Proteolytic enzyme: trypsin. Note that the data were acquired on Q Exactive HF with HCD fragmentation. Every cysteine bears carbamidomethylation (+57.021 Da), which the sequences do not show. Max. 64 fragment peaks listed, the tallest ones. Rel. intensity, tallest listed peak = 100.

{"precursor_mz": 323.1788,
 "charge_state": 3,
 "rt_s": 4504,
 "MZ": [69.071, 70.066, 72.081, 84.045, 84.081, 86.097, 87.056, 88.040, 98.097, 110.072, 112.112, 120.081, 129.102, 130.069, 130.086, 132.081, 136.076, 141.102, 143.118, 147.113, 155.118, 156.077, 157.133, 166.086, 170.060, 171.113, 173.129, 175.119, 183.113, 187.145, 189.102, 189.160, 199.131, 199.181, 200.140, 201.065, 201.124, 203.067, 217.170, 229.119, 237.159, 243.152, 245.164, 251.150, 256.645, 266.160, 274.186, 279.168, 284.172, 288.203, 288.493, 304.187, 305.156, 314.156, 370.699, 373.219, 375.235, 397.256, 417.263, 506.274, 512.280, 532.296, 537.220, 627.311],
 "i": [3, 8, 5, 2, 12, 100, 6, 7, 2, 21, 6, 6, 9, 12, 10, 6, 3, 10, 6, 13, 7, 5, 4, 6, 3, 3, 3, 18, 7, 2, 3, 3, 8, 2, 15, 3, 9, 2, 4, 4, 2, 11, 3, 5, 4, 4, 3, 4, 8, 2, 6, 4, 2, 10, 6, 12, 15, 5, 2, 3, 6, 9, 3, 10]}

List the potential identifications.
NILDDLHK
Conf.: 0.99

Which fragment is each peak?
- imm(K-NH3), 84.081
- imm(L/I), 86.097
- a1, 87.056
- imm(D), 88.040
- imm(H), 110.072
- y1-H2O, 129.102
- y1-NH3, 130.086
- y1, 147.113
- y3++, 199.131
- a2, 200.140
- int. LD-CO, 201.124
- int. LD, 229.119
- int. LH, 251.150
- y4++, 256.645
- y2-H2O, 266.160
- y2, 284.172
- y5-H2O++, 305.156
- y5++, 314.156
- y6++, 370.699
- y3, 397.256
- y4, 512.280
- y5, 627.311

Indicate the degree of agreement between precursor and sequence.
Since the calculated m/z is 323.1784, the error works out to +1.2 ppm.